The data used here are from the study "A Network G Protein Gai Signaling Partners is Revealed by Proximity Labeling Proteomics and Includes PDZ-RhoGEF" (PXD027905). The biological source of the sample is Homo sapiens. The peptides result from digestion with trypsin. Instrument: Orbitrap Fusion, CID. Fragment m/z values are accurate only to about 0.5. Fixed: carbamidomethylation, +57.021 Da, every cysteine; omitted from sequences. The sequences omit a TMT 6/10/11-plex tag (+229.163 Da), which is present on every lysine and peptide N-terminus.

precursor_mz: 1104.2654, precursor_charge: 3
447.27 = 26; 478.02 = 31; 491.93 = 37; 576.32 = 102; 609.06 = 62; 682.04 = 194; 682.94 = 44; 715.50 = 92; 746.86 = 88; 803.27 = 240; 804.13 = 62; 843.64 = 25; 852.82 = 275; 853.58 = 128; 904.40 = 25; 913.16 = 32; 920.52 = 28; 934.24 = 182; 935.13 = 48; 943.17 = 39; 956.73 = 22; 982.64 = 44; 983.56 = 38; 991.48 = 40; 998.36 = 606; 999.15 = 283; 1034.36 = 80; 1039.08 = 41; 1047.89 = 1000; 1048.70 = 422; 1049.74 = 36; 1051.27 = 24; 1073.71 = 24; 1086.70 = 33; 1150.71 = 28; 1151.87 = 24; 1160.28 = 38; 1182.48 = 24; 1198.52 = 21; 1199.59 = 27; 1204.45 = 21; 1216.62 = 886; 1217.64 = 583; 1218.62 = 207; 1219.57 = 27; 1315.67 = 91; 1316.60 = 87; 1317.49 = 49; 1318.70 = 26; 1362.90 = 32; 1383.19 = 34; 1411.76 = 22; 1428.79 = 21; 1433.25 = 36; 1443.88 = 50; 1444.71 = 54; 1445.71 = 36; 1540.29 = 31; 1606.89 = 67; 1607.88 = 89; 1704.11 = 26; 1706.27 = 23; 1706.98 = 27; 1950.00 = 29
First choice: AGKPGLPAPDELVYQ[Deamidated]VPQSTQEVSGAGR
Confidence in the match: about even
Close rivals: AGKPGLPAPDELVYQVPQSTQEVSGAGR as its M+1 isotope, less likely; AGKPGLPAPDELVYQVPQ[Deamidated]STQEVSGAGR, less likely
Protein's organism: Homo sapiens
Observed mass: 3309.774 Da
Assignments, assuming the first: {"y5": 447.27, "b6++": 491.93, "b8++": 576.32, "b10++": 682.04, "b3": 715.50, "b11++": 746.86, "y8 or b12++": 803.27, "b13++": 852.82, "y9": 904.40, "b14++": 934.24, "b6": 982.64, "y10": 991.48, "b15++ or y27-H2O+++": 998.36, "b16-H2O++": 1039.08, "b16++": 1047.89, "b8": 1150.71, "b8 iso1": 1151.87, "y12-H2O": 1198.52, "y12-NH3": 1199.59, "b19++": 1204.45, "y12": 1216.62, "y12 iso1": 1217.64, "y13": 1315.67, "y13 iso1": 1316.60, "b10": 1362.90, "b22++": 1383.19, "y14": 1444.71, "y14 iso1": 1445.71, "b26++": 1540.29, "y15": 1607.88, "b13": 1704.11, "y16": 1706.98}